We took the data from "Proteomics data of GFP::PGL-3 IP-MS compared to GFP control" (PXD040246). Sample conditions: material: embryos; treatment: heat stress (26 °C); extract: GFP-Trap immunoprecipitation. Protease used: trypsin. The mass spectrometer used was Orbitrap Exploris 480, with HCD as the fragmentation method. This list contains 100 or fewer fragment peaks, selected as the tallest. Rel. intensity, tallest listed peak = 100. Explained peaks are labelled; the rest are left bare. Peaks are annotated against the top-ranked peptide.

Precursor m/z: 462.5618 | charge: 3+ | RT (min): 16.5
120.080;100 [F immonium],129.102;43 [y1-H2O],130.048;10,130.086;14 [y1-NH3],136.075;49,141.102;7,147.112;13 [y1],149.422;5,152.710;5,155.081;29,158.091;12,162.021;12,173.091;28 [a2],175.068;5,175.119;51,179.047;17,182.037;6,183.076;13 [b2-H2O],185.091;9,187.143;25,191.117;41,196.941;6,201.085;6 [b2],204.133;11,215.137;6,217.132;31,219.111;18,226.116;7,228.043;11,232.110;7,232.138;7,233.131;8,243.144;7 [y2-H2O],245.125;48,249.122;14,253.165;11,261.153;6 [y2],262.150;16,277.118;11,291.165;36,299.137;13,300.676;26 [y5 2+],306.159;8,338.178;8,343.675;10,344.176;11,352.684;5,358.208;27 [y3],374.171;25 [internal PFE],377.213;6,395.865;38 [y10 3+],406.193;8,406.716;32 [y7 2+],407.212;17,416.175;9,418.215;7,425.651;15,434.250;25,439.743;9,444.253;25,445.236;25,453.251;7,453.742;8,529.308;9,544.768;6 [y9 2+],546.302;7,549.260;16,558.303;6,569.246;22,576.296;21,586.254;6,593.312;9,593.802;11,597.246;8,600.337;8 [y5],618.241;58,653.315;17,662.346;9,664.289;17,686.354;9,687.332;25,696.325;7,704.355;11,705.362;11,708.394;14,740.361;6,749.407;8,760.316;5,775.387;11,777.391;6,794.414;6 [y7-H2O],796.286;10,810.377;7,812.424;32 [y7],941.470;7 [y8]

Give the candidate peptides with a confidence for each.
EAPFEPDNKPNK
Confidence: 99%